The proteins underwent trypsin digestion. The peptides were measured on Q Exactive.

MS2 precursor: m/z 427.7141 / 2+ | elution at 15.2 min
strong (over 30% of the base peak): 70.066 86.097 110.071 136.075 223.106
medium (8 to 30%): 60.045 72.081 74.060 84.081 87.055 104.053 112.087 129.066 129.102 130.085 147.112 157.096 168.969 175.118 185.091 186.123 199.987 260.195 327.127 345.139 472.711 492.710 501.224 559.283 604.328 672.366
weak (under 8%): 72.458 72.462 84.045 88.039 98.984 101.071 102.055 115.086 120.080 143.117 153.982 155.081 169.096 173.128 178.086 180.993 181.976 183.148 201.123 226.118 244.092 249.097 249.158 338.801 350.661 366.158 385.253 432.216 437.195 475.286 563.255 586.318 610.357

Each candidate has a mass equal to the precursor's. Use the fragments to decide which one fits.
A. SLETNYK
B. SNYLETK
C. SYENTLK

The answer is C, SYENTLK. Matched ions (b and y): 2 for A, 1 for B and 4 for C.

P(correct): 0.95
Annotated peaks:
60.045	a(1)
74.060	imm. T
84.045	imm. E-H2O
84.081	imm. K-NH3
86.097	imm. L/I
87.055	imm. N
102.055	imm. E
129.102	y(1)-H2O
130.085	y(1)-NH3
136.075	imm. Y
147.112	y(1)
223.106	a(2)
260.195	y(2)
327.127	int(ENT-H2O)
345.139	int(ENT)
475.286	y(4)
586.318	y(5)-H2O
604.328	y(5)